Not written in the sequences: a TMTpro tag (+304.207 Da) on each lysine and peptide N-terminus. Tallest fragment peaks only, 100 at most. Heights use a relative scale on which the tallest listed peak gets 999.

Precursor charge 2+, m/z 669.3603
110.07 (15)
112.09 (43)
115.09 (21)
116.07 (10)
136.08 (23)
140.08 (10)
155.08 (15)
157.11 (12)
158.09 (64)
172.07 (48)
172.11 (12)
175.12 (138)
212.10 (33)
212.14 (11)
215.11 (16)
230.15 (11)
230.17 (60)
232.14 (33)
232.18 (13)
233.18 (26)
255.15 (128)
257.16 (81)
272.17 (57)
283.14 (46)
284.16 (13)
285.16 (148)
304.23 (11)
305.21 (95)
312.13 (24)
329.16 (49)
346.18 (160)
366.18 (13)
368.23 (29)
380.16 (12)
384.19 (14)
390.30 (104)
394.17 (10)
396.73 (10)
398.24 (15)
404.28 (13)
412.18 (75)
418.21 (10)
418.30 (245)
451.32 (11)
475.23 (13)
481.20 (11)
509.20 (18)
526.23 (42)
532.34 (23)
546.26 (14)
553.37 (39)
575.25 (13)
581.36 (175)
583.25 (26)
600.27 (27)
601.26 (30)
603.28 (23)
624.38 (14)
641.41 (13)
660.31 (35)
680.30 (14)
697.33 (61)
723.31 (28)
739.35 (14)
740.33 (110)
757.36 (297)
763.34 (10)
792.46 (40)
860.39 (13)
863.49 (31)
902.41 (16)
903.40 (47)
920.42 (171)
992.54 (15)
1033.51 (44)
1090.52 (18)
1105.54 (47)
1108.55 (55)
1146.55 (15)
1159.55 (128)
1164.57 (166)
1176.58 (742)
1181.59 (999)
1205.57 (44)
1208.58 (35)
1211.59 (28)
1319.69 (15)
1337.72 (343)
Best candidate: LYPGGAENGR
Confidence: 99%
PTMs: only the fixed ones; Calculated monoisotopic mass: 1336.7060 Da; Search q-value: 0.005
Fragment ions:
112.09 immonium R-NH3
136.08 immonium Y
157.11 y1-H2O
158.09 y1-NH3
175.12 y1
212.10 PGG internal
215.11 y2-NH3
232.14 y2
283.14 PGGA internal
305.21 whole tag
329.16 y3-NH3
346.18 y3
390.30 a1
412.18 PGGAE internal
418.30 b1
475.23 y4
526.23 PGGAEN internal
546.26 y5
553.37 a2
581.36 b2
603.28 y6
660.31 y7
739.35 y8-H2O
740.33 y8-NH3
757.36 y8
792.46 b5
863.49 b6
902.41 y9-H2O
903.40 y9-NH3
920.42 y9
992.54 b7
1337.72 parent

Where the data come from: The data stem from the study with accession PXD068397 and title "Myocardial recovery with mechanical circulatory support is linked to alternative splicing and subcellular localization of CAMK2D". The sample under study is from Homo sapiens. The sample was digested using trypsin. Acquisition instrument: Q Exactive HF-X. Fragment m/z values are singly charged equivalents where a charge could be assigned, and as recorded otherwise.